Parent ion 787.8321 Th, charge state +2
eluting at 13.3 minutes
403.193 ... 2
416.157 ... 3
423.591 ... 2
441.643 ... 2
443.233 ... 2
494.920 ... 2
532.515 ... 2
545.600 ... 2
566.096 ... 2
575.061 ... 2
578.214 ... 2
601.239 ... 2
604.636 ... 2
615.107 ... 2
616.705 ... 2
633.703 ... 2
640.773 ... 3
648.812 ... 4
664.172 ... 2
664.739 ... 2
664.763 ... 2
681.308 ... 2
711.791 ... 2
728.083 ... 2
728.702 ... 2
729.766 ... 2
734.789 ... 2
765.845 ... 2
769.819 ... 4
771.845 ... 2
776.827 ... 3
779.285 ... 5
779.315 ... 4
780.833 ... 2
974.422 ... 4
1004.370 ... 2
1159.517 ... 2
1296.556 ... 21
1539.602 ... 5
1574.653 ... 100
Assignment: YDHGQGC[+57.0215]WQGPNR
How sure: 90%
Lower-ranked matches: nothing close
Modifications: carbamidomethylation on C7; Precursor neutral mass: 1573.650 Da
What each peak is:
416.157 b3
443.233 y4
601.239 b5
779.315 precursor-NH3++
974.422 y8
1004.370 b8
1159.517 y10
1296.556 y11
1574.653 precursor

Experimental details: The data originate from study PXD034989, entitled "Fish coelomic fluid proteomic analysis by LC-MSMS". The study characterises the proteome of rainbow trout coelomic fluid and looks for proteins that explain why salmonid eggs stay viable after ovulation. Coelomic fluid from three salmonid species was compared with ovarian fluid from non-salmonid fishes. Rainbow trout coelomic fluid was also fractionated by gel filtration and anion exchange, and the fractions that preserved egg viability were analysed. Digestion was done with trypsin. What were the spectra measured on? timsTOF Pro.